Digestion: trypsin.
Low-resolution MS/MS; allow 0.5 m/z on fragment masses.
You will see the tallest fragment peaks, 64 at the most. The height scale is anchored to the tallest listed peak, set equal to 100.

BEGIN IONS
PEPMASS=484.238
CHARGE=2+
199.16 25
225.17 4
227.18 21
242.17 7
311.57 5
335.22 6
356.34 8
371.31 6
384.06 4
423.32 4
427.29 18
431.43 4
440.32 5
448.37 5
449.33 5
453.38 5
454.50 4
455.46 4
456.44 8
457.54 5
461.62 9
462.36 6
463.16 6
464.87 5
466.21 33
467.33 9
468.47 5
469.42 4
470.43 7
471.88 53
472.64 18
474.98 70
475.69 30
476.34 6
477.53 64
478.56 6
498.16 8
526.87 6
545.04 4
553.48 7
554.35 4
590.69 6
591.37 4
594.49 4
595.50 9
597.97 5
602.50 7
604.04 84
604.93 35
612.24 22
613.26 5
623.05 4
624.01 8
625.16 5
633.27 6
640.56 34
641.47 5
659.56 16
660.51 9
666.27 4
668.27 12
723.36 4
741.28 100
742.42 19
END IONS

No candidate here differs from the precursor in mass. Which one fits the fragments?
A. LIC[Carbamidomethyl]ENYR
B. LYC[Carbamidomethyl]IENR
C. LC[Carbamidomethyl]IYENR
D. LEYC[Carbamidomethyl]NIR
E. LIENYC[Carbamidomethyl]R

E = LIENYC[Carbamidomethyl]R. Matched b and y ions: 4 for A, 1 for B, 1 for C, 1 for D and 10 for E.

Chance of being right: 99%
What each peak is: 741.28 [y5], 474.98 [p-H2O(2+)], 199.16 [a2], 612.24 [y4], 227.18 [b2], 742.42 [y5 M+1], 498.16 [y3], 356.34 [b3], 633.27 [b5], 335.22 [y2], 613.26 [y4 M+1], 723.36 [y5-H2O]